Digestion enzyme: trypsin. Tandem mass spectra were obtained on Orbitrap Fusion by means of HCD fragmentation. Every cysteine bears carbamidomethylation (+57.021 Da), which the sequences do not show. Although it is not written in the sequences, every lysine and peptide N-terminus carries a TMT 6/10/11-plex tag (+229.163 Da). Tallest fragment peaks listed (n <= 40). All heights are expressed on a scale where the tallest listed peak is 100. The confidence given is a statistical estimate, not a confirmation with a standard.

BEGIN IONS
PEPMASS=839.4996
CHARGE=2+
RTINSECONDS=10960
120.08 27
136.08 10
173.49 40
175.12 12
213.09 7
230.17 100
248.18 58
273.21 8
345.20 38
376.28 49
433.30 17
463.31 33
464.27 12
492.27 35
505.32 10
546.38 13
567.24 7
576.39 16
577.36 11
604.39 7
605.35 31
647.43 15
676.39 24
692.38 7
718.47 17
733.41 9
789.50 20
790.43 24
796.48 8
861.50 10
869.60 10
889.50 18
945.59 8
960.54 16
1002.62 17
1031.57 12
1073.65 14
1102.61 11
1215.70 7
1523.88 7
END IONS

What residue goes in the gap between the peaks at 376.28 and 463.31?
The distance between the peaks is 87.03, which fits the residue mass of serine (S), 87.03.

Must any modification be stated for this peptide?
The answer is no.

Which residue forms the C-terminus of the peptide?
It is lysine (K).

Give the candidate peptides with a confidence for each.
- DFLAGGVAAAISK (near certain)

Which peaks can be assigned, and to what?
230.17 cleaved tag | 376.28 y1+ | 345.20 b1+ | 492.27 b2+ | 463.31 y2+ | 605.35 b3+ | 120.08 immonium F | 676.39 b4+ | 790.43 b6+ | 789.50 y6+ | 889.50 b7+ | 718.47 y5+ | 1002.62 y9+ | 960.54 b8+ | 576.39 y3+ | 647.43 y4+ | 1073.65 y10+ | 464.27 a2+ | 1031.57 b9+ | 1102.61 b10+ | 577.36 a3+ | 861.50 a7+ | 733.41 b5+ | 945.59 y8+ | 1215.70 b11+

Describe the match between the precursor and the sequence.
m/z (calc) = 839.5006; error = -1.2 ppm.

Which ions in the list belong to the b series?
b1, b2, b3, b4, b5, b6, b7, b8, b9, b10 and b11.